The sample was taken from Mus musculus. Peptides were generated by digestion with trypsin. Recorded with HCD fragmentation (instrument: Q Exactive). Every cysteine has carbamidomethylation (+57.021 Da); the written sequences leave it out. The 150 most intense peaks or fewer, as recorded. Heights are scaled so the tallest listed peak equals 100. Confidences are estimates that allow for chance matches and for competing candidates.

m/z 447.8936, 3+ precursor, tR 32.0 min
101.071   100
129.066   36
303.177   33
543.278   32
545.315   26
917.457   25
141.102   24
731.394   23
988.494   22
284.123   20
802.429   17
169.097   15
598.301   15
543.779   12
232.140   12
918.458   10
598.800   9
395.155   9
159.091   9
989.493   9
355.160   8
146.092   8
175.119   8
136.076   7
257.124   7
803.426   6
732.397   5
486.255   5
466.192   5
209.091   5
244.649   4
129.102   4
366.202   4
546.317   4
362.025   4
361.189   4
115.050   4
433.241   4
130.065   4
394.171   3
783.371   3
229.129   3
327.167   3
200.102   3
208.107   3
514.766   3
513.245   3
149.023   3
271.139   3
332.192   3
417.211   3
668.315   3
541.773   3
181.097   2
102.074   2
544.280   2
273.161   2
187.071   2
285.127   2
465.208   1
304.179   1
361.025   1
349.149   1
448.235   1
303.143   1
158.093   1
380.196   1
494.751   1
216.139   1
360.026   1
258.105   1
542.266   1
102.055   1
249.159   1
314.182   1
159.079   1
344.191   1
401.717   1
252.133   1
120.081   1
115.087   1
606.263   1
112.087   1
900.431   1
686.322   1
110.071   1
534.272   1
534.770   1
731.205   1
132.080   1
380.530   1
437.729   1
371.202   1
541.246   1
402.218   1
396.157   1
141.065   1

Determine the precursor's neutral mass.
The neutral mass is 1340.659 Da, from (m/z − 1.00728) × 3.

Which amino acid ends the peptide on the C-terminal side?
R (arginine).

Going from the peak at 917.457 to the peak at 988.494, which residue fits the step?
Delta = 71.037; match: alanine (A) (residue mass 71.037).

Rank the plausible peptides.
GAQPADAWK[GG]AGR
How sure: confident

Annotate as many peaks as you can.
{"101.071": "a2", "102.074": "a2 isotope", "112.087": "immonium R-NH3", "129.066": "b2", "141.102": "internal PA-CO", "158.093": "y1-NH3", "159.091": "immonium W", "169.097": "internal PA", "175.119": "y1", "187.071": "internal AD", "200.102": "internal AQ", "229.129": "a3", "232.140": "y2", "257.124": "b3", "273.161": "y4 2+", "284.123": "internal PAD", "285.127": "internal PAD isotope", "303.177": "y3", "304.179": "y3 isotope", "314.182": "internal K[GG]A", "355.160": "internal PADA", "366.202": "y5 2+", "371.202": "internal K[GG]AG", "401.717": "y6 2+", "402.218": "y6 2+ isotope", "494.751": "y8 2+", "534.272": "y9-H2O 2+", "534.770": "y9-H2O 2+ isotope", "543.278": "y9 2+", "543.779": "y9 2+ isotope", "544.280": "y9 2+ 2nd isotope", "545.315": "y4", "546.317": "y4 isotope", "598.301": "y10-H2O 2+", "598.800": "y10-H2O 2+ isotope", "731.394": "y5", "732.397": "y5 isotope", "802.429": "y6", "803.426": "y6 isotope", "900.431": "y7-NH3", "917.457": "y7", "918.458": "y7 isotope", "988.494": "y8", "989.493": "y8 isotope"}

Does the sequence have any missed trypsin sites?
None.

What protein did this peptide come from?
GTP cyclohydrolase 1 (Gch1, Q05915), residues 37 to 48.

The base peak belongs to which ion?
The identity of the m/z 101.071 peak is a2: the first 2 residues (GA), charge 1+, minus CO.

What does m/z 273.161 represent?
The signal at m/z 273.161 corresponds to y4 2+, namely the last 4 residues (KAGR), charge 2+.